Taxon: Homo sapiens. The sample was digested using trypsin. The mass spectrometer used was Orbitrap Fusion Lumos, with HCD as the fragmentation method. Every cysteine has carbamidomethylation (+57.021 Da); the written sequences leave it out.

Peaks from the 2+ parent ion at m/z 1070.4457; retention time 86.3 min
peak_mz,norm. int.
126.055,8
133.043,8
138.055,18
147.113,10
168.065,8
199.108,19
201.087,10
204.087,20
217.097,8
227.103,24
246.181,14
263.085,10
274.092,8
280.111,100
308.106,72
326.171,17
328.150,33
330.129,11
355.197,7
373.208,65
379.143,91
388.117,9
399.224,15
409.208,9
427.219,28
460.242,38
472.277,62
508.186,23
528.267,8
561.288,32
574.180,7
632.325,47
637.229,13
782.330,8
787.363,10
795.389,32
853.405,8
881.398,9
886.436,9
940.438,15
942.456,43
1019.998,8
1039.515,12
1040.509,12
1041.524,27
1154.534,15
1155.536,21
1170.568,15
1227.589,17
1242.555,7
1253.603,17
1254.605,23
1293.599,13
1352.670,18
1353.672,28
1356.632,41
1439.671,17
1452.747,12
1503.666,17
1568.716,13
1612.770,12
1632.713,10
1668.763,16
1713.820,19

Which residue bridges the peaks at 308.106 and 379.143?
The residue mass of alanine (A) is 71.037, which matches the gap of 71.037.

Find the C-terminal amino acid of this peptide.
Lysine, written K.

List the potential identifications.
* CFAEEM(ox)EGEVFYATSPEK (99%)

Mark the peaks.
mz,ion
133.043,a1+
147.113,y1+
199.108,internal PE-CO
201.087,internal AE
227.103,internal PE
280.111,a2+
308.106,b2+
330.129,internal AEE
355.197,y3-H2O+
373.208,y3+
379.143,b3+
460.242,y4+
508.186,b4+
561.288,y5+
632.325,y6+
637.229,b5+
795.389,y7+
942.456,y8+
1041.524,y9+
1170.568,y10+
1227.589,y11+
1356.632,y12+
1439.671,y13-CH4SO+
1503.666,y13+
1568.716,y14-CH4SO+
1632.713,y14+